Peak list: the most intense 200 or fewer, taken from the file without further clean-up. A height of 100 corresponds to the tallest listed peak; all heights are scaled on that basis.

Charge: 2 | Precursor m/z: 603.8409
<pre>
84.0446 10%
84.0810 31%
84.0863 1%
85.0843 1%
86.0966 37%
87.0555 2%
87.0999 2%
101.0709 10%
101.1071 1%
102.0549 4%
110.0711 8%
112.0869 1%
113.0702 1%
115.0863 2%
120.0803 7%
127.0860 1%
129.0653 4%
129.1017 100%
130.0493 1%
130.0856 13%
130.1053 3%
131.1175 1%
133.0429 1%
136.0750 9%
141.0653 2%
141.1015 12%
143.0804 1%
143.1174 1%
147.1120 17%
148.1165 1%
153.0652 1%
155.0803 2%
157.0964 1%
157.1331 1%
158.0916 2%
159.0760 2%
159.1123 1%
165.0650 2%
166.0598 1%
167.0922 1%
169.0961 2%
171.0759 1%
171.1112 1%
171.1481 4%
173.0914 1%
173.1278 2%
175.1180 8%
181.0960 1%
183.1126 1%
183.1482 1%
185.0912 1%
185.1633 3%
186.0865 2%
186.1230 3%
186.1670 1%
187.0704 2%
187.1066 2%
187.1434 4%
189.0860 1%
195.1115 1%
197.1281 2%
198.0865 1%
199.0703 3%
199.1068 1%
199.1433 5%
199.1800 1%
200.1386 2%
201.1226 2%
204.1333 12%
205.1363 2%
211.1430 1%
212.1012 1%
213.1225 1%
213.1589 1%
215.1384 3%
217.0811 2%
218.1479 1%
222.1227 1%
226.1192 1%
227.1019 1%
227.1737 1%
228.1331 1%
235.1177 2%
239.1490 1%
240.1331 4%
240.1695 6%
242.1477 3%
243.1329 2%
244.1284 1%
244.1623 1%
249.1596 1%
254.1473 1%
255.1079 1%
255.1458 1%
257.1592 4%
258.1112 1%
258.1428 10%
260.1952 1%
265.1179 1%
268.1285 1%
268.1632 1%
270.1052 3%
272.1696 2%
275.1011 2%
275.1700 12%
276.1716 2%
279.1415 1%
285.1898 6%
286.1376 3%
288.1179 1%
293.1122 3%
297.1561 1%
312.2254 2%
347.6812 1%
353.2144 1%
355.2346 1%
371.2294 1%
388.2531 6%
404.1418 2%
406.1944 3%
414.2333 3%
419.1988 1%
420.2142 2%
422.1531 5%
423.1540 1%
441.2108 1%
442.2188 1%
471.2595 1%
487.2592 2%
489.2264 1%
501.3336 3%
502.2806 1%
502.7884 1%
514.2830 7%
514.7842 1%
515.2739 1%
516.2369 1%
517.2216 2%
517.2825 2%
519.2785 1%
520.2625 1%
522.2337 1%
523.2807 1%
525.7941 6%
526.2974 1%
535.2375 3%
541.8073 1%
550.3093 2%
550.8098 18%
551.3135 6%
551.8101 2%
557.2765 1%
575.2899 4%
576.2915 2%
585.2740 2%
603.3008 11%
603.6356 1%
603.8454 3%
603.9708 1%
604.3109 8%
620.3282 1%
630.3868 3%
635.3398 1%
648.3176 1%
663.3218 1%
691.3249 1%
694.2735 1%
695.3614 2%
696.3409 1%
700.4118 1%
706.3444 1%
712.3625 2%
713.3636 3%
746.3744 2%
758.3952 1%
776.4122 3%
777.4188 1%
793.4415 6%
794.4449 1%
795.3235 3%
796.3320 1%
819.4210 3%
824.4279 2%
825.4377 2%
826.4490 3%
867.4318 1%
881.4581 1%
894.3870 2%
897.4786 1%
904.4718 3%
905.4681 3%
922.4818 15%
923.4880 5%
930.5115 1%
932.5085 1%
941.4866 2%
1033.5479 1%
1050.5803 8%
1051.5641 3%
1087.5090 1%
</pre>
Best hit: (cam)-VKEYELLQK
Confidence in the match: fairly confident
Chemical formula: C55H91N13O17
Source protein: 50S ribosomal protein L5, chloroplastic (PTTT1_LOCUS32533, A0A8J9SAR4)
Protein's organism: Phaeodactylum tricornutum
Assignments: imm(E-H2O) = 84.0446; imm(K-NH3) = 84.0810; imm(K-NH3) isotope = 85.0843; imm(L/I) = 86.0966; imm(L/I) isotope = 87.0999; imm(Q) = 101.0709; imm(K) = 101.1071; imm(E) = 102.0549; a(1) = 129.1017; y(1)-NH3 = 130.0856; a(1) isotope = 130.1053; imm(Y) = 136.0750; y(1) = 147.1120; y(1) isotope = 148.1165; b(1) = 157.0964; LL-CO internal = 199.1800; EL-CO internal = 215.1384; LL internal = 227.1737; LQ internal = 242.1477; EL internal = 243.1329; y(2)-H2O = 257.1592; y(2)-NH3 = 258.1428; EY-CO internal = 265.1179; b(2)-NH3 = 268.1632; EY-H2O internal = 275.1011; y(2) = 275.1700; y(2) isotope = 276.1716; b(2) = 285.1898; EY internal = 293.1122; LLQ internal = 355.2346; y(3)-NH3 = 371.2294; y(3) = 388.2531; EYE-H2O internal = 404.1418; YEL internal = 406.1944; b(3) = 414.2333; EYE internal = 422.1531; EYE internal isotope = 423.1540; y(4) = 501.3336; y(8)-NH3++ = 517.2825; YELL internal = 519.2785; y(8)++ = 525.7941; y(8)++ isotope = 526.2974; EYEL internal = 535.2375; y(5) = 630.3868; b(5) = 706.3444; y(6)-NH3 = 776.4122; y(6)-NH3 isotope = 777.4188; y(6) = 793.4415; y(6) isotope = 794.4449; b(6) = 819.4210; y(7)-H2O = 904.4718; y(7)-H2O isotope = 905.4681; y(7) = 922.4818; y(7) isotope = 923.4880; b(7) = 932.5085; y(8)-NH3 = 1033.5479; y(8) = 1050.5803

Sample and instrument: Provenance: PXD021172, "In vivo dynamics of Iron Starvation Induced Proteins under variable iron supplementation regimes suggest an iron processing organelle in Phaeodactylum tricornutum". Sample organism: Phaeodactylum tricornutum. Experimental condition: material: cells. The sample was digested using trypsin. Data acquired on Q Exactive Plus.